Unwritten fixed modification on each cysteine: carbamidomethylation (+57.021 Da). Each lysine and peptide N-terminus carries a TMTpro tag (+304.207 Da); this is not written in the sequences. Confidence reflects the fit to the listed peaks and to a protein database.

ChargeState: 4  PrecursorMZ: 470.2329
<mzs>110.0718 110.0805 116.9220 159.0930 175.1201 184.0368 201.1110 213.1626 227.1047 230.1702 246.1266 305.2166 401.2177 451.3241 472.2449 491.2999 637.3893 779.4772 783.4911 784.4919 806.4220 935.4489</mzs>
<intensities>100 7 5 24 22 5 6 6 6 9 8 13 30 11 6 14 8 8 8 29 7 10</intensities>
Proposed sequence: WWEHGPENHPER (90%)
Theoretical neutral mass: 1876.8930 Da | Intensity explained: 69% | Backbone bonds with an ion: 5 of 11 | Measured neutral mass: 1876.902 Da | Stretches of unproven order: W2-E3, G5-H9, P10-E11
Peak labels: 110.0718 (H immonium) | 159.0930 (W immonium) | 175.1201 (y1) | 201.1110 (y3++) | 227.1047 (internal-PE) | 305.2166 (intact tag) | 401.2177 (y3) | 472.2449 (b4++) | 491.2999 (b1) | 806.4220 (b3) | 935.4489 (y8)

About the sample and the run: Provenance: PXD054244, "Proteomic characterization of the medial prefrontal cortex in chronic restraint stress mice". The sample was sourced from Mus musculus. The enzyme used for digestion was trypsin. Instrument | Orbitrap Fusion Lumos.